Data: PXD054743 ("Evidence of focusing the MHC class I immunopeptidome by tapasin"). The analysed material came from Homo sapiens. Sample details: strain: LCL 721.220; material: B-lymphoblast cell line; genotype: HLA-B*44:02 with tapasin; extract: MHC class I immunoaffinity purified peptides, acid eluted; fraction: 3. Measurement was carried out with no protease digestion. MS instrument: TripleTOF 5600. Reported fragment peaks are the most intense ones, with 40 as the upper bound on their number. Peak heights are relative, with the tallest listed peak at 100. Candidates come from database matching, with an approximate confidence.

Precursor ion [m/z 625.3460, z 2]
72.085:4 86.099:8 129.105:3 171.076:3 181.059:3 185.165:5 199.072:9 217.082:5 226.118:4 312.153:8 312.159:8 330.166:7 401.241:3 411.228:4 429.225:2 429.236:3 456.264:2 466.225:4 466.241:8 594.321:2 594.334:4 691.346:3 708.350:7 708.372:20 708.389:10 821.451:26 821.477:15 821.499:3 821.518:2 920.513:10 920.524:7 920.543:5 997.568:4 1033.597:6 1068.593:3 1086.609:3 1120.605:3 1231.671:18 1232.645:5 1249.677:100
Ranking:
#1 ESLVLNKGRAY, 0.99
Modifications: none
Molecular formula: C55H92N16O17
Calculated mass: 1248.6826 Da
Precursor error: -4.1 ppm
Matched intensity: 65%
Cleavages seen: 8 of 10
Source protein: Nuclear pore complex protein Nup88 (NUP88, Q99567)
Residues: 220-230
Protein's organism: Homo sapiens
Neutral mass: 1248.677 Da
Matched peaks: 86.099 [immonium L/I]; 199.072 [b2-H2O]; 217.082 [b2]; 312.153 [b3-H2O]; 330.166 [b3]; 411.228 [y7²⁺]; 429.236 [b4]; 456.264 [int. NKGR]; 466.241 [y4]; 594.334 [y5]; 691.346 [y6-NH3]; 708.372 [y6]; 821.451 [y7]; 920.524 [y8]; 997.568 [b9]; 1033.597 [y9]; 1068.593 [b10]; 1249.677 [precursor]